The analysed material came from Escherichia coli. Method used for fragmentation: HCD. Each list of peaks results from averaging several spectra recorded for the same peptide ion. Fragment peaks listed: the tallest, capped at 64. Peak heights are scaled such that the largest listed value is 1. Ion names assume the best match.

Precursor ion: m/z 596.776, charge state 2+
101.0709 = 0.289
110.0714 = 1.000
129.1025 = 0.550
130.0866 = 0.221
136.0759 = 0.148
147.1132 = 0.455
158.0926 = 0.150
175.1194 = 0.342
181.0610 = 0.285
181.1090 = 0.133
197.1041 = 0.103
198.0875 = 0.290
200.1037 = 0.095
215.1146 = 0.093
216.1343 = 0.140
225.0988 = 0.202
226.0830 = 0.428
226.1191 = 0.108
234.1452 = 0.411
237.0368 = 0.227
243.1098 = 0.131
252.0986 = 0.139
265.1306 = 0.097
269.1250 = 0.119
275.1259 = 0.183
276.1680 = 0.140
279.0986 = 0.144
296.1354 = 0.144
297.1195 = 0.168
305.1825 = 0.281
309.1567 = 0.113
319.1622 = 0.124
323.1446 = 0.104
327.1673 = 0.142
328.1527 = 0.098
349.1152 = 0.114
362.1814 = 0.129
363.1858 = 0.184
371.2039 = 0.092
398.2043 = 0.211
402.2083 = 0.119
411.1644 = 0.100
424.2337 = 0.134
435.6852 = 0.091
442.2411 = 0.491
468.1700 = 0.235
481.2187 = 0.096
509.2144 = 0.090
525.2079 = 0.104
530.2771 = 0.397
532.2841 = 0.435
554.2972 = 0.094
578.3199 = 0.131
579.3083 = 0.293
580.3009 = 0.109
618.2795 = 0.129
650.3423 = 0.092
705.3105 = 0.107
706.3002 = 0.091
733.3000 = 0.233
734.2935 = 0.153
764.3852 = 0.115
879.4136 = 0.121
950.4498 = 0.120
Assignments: 147.1132 -> y1, 234.1452 -> y2, 305.1825 -> y3, 442.2411 -> y4, 579.3083 -> y5, 650.3423 -> y6, 764.3852 -> y7, 879.4136 -> y8, 950.4498 -> y9, 243.1098 -> b2, 129.1025 -> y1-H2O, 130.0866 -> y1-NH3, 216.1343 -> y2-H2O, 424.2337 -> y4-H2O, 225.0988 -> b2-H2O, 226.0830 -> b2-NH3, 296.1354 -> b3-H2O, 297.1195 -> b3-NH3, 411.1644 -> b4-H2O, 525.2079 -> b5-H2O, 733.3000 -> b7-H2O, 734.2935 -> b7-NH3, 435.6852 -> b8-H2O++, 101.0709 -> a1, 215.1146 -> a2, 275.1259 -> int. HH, 323.1446 -> int. NAH, 110.0714 -> H immonium
Likeliest peptide: QNADNAHHASK
ID confidence: very strong, 99%
Modifications: none; Matched intensity: 54%; Backbone bonds with an ion: 9 of 10; From protein: Methyl-accepting chemotaxis protein III (trg, P05704); Order taken from the database: Q1-N2